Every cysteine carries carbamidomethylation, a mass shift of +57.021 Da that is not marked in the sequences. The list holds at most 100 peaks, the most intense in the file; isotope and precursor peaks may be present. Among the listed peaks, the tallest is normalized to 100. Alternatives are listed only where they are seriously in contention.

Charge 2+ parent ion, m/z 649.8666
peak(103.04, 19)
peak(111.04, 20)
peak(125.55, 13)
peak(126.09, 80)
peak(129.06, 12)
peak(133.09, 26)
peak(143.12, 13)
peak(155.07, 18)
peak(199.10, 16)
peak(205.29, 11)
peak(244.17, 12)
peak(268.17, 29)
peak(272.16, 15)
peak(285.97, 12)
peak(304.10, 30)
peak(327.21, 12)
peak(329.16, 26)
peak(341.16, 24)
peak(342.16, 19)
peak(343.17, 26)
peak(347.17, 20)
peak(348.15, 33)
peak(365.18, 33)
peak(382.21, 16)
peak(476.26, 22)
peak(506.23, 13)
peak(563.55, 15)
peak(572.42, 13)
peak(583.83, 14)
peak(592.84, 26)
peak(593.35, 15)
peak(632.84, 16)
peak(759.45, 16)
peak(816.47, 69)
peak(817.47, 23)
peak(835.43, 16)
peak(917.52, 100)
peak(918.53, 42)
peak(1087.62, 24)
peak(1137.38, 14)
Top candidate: NPK[+42.0106]TGGIIMLGR
How sure: very high
Other contenders: nothing close
Monoisotopic mass: 1297.7176 Da
Share of listed intensity explained: 51%
Cleavages seen: 6 of 11
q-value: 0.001
Protein: Acetoacetyl-CoA synthetase (Aacs, Q9D2R0)
Residues: 528-539
Organism: Mus musculus
Neutral mass: 1297.719 Da
Termini: one end was not made by the enzyme
Order not shown by the fragments: G6-I8, M9-R12
Assigned peaks:
  126.09 imm(K(ac)-NH3)
  143.12 imm(K(ac))
  365.18 b3-NH3
  382.21 b3
  476.26 y4
  583.83 y11-H2O++
  592.84 y11++
  593.35 y11++ isotope
  759.45 y7
  816.47 y8
  817.47 y8 isotope
  917.52 y9
  918.53 y9 isotope
  1087.62 y10

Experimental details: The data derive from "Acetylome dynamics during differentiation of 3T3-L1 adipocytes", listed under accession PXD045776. The material is from Mus musculus. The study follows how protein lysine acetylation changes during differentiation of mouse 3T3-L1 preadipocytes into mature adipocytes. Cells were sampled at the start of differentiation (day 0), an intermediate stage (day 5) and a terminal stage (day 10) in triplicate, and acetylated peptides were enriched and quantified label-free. Experimental condition: strain: 3T3-L1; material: differentiating adipocyte cells; extract: acetyl-lysine peptide immunoaffinity enrichment. The proteins had been digested by trypsin. Which instrument? Q Exactive HF.